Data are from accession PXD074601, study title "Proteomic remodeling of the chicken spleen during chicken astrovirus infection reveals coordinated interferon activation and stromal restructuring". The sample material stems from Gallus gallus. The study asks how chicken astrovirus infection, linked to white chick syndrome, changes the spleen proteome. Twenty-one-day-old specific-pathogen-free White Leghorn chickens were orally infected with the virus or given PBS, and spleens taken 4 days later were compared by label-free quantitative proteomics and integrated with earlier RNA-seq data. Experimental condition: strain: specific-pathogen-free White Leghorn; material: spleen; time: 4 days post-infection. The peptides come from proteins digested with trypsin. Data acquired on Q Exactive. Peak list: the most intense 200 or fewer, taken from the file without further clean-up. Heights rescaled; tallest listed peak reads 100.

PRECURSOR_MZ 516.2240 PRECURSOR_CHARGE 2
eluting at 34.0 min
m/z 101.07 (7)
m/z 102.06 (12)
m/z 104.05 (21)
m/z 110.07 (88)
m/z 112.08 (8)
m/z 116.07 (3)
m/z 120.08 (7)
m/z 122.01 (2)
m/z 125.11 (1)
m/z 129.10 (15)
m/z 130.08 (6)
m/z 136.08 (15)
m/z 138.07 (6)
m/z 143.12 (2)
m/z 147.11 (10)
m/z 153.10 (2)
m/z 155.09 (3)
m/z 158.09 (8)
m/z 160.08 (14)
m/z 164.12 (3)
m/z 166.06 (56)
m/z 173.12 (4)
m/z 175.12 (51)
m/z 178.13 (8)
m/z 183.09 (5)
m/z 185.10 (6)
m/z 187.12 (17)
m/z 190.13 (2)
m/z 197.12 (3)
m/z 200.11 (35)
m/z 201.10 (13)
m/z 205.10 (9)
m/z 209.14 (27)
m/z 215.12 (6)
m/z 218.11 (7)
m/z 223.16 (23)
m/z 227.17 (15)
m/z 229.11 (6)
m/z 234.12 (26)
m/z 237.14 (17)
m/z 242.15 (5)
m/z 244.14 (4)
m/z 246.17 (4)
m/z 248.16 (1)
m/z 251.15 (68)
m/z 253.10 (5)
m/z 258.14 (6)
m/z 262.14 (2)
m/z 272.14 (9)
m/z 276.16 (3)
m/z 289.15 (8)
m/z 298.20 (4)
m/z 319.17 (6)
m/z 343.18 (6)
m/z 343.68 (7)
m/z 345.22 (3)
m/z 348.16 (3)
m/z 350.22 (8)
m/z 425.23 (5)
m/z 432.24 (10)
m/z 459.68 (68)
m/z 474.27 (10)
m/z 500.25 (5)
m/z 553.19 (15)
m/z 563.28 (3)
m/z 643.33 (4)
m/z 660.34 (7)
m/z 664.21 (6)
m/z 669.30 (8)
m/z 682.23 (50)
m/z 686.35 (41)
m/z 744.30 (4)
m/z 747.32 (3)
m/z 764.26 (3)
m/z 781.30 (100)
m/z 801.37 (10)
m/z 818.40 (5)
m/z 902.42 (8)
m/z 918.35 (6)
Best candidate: IHVENC[Methylthio]DR - firm
Intensity explained: 49%; Peptide ends: one end was not made by the enzyme
Assigned peaks: 110.07 imm(H), 158.09 y1-NH3, 175.12 y1, 209.14 int. HV-CO, 223.16 a2, 237.14 int. HV, 251.15 b2, 350.22 b3, 459.68 y7²⁺, 553.19 y4, 664.21 y5-H2O, 682.23 y5, 764.26 y6-NH3, 781.30 y6, 918.35 y7